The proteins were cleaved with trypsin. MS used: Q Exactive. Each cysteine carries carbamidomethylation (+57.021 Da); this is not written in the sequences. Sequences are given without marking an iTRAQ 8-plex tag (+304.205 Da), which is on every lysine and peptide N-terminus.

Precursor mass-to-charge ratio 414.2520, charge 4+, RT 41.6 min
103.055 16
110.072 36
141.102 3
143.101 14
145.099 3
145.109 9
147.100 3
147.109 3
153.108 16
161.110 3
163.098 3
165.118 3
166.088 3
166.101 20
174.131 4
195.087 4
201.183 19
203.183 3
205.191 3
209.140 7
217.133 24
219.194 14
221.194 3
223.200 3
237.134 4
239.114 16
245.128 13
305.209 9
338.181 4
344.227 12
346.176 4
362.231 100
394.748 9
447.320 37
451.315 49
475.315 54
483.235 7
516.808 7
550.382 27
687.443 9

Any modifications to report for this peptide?
No modifications to list.

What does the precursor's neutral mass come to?
Multiplying (m/z − 1.00728) by 4 gives a neutral mass of 1652.979 Da.

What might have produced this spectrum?
1) GLFPFTHVK [very high, 99%]

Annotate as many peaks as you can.
110.072 immonium H
209.140 HV-CO internal
217.133 FP-CO internal
237.134 HV internal
239.114 TH internal
245.128 FP internal
305.209 intact tag
338.181 THV internal
344.227 y3++
346.176 PFT internal
362.231 b1+
394.748 y4++
447.320 a2+
451.315 y1+
475.315 b2+
483.235 PFTH internal
516.808 y6++
550.382 y2+
687.443 y3+

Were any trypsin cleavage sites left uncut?
Zero missed sites.